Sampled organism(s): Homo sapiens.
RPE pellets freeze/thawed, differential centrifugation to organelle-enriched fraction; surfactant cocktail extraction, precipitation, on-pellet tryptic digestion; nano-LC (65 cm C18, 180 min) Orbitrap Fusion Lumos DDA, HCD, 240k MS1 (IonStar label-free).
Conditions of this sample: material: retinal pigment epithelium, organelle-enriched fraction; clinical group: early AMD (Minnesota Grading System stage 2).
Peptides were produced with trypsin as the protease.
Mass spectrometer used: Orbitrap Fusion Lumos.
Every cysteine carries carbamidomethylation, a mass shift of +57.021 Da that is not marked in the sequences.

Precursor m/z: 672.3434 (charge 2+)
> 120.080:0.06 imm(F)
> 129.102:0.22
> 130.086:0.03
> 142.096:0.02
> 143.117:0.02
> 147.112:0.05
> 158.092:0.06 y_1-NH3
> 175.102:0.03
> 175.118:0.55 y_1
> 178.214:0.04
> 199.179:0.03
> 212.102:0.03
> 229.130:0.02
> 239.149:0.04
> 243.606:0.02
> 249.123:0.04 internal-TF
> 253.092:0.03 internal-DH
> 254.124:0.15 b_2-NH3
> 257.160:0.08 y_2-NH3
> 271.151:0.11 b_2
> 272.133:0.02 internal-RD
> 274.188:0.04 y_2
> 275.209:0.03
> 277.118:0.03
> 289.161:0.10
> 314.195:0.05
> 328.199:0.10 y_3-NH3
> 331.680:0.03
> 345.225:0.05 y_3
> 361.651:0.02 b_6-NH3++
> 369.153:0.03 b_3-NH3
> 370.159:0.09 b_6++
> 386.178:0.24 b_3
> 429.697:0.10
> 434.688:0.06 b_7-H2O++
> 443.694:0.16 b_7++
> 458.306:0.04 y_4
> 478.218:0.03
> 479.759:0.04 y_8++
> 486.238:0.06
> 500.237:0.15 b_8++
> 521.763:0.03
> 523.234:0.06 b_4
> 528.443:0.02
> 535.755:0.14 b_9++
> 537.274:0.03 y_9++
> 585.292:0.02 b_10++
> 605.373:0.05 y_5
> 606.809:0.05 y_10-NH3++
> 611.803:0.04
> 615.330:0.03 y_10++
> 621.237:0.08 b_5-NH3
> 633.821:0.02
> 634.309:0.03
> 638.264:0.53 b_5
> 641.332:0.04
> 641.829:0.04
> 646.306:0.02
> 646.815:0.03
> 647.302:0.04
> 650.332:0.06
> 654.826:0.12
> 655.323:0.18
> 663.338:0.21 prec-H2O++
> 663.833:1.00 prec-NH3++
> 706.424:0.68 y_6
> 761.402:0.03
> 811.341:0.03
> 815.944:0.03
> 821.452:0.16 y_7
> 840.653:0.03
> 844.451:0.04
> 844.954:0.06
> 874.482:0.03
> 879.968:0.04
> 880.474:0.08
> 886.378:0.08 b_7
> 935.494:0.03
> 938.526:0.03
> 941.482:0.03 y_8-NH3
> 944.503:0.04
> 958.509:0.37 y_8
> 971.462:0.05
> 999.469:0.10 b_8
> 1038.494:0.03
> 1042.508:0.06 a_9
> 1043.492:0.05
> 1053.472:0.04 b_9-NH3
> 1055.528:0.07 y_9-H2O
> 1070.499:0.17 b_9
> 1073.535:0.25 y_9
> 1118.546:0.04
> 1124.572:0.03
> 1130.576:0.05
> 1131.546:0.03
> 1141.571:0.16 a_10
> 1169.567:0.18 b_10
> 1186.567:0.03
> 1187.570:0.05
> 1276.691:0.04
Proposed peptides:
* NRDHDTFLAVR - confident, 99%
PTMs: none
Calculated mass: 1342.6742 Da
Mass error: -1.4 ppm
Share of listed intensity explained: 72%
Bond coverage: 10 of 10
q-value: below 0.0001
From protein: Vesicular integral-membrane protein VIP36 (LMAN2, Q12907)
Residues: 208-218
Measured neutral mass: 1342.672 Da
Order not shown by the fragments: none